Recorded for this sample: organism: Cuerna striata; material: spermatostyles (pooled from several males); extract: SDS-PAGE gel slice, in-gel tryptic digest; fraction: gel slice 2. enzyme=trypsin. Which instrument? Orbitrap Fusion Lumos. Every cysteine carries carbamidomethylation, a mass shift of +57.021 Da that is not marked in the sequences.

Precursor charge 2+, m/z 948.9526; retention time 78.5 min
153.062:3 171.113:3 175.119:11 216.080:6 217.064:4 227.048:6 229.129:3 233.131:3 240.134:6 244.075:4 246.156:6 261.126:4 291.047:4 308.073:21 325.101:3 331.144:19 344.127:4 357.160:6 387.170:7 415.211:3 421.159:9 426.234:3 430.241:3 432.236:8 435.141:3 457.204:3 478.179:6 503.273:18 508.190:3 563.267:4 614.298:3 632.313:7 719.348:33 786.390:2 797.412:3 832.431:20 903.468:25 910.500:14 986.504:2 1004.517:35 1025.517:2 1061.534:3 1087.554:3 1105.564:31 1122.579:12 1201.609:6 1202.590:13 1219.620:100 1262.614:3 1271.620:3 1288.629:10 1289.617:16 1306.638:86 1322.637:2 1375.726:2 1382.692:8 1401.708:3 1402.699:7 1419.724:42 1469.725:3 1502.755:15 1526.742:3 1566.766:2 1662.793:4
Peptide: AVCM(+15.99)LSNTTAISEAWAR (99%)
Formula: C79H129N23O27S2; Calculated mass: 1895.8870 Da; Error: +1.9 ppm; Intensity explained: 67%; Bonds covered: 14 of 16; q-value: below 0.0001; Source protein: Tubulin/FtsZ 2-layer sandwich domain-containing protein (g.28699, A0A1B6EJZ0); Protein positions: 36-52; Observed mass: 1895.891 Da; Order not fixed by the main ion series: A1-V2, S6-N7
Assignments:
153.062 3 ?
171.113 3 b2
175.119 11 y1
216.080 6 ?
217.064 4 ?
227.048 6 ?
229.129 3 y2-NH3
233.131 3 int. M(+15.99)L-CO
240.134 6 ?
244.075 4 ?
246.156 6 y2
261.126 4 int. M(+15.99)L
291.047 4 ?
308.073 21 int. CM(+15.99)
325.101 3 ?
331.144 19 b3
344.127 4 ?
357.160 6 ?
387.170 7 ?
415.211 3 y3-NH3
421.159 9 int. CM(+15.99)L
426.234 3 ?
430.241 3 ?
432.236 8 y3
435.141 3 ?
457.204 3 ?
478.179 6 b4
503.273 18 y4
508.190 3 int. CM(+15.99)LS
563.267 4 ?
614.298 3 y5-H2O
632.313 7 y5
719.348 33 y6
786.390 2 ?
797.412 3 ?
832.431 20 y7
903.468 25 y8
910.500 14 ?
986.504 2 y9-H2O
1004.517 35 y9
1025.517 2 ?
1061.534 3 ?
1087.554 3 y10-H2O
1105.564 31 y10
1122.579 12 ?
1201.609 6 ?
1202.590 13 y11-NH3
1219.620 100 ?
1262.614 3 ?
1271.620 3 ?
1288.629 10 y12-H2O
1289.617 16 y12-NH3
1306.638 86 y12
1322.637 2 ?
1375.726 2 ?
1382.692 8 ?
1401.708 3 y13-H2O
1402.699 7 y13-NH3
1419.724 42 y13
1469.725 3 ?
1502.755 15 y14-CH4SO
1526.742 3 ?
1566.766 2 y14
1662.793 4 y15-CH4SO